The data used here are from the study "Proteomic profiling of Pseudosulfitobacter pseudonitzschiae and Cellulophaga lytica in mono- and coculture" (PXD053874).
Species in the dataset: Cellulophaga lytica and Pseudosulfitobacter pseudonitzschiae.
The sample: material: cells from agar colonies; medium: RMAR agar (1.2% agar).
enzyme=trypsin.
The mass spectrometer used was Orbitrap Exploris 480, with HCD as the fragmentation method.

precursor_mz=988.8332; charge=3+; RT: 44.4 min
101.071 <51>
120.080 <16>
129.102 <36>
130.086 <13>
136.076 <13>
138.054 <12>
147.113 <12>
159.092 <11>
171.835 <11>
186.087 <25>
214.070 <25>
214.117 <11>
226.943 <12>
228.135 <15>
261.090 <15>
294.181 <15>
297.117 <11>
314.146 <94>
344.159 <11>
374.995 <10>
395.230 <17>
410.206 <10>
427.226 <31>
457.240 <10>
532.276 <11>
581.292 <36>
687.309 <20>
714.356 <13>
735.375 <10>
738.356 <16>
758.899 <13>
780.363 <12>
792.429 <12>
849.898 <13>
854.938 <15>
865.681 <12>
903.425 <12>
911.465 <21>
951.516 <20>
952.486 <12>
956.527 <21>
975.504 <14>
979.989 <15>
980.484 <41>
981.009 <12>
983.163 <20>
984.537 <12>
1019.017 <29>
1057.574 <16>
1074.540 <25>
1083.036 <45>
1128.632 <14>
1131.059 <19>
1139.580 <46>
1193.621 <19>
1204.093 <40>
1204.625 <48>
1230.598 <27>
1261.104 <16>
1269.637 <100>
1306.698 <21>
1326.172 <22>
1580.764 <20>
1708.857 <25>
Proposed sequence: ANQIMEIQSQISWELNQEKIGETFK (confidence 0.99)
Precursor error: +2.7 ppm
Share of listed intensity explained: 67%
Bond coverage: 17 of 24
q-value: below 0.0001
Source protein: Ribosomal protein uS12 methylthiotransferase RimO (rimO, F0R9I8)
Species: Cellulophaga lytica
Measured neutral mass: 2963.478 Da
Peak labels:
101.071,immonium Q
120.080,immonium F
129.102,y1-H2O
130.086,y1-NH3
147.113,y1
159.092,immonium W
186.087,b2
228.135,int LN
261.090,int ME
294.181,y2
297.117,b3-NH3
314.146,b3
344.159,int QSQ
395.230,y3
410.206,b4-NH3
427.226,b4
457.240,int IQSQ
581.292,y5
687.309,b6
854.938,y14^2
911.465,y15^2
951.516,y8
975.504,y16^2
983.163,precursor-NH3^3
1019.017,y17^2
1074.540,y18-NH3^2
1083.036,y18^2
1131.059,y19-NH3^2
1139.580,y19^2
1193.621,y10
1204.093,y20^2
1261.104,y21-NH3^2
1269.637,y21^2
1306.698,y11
1326.172,y22^2
1708.857,y14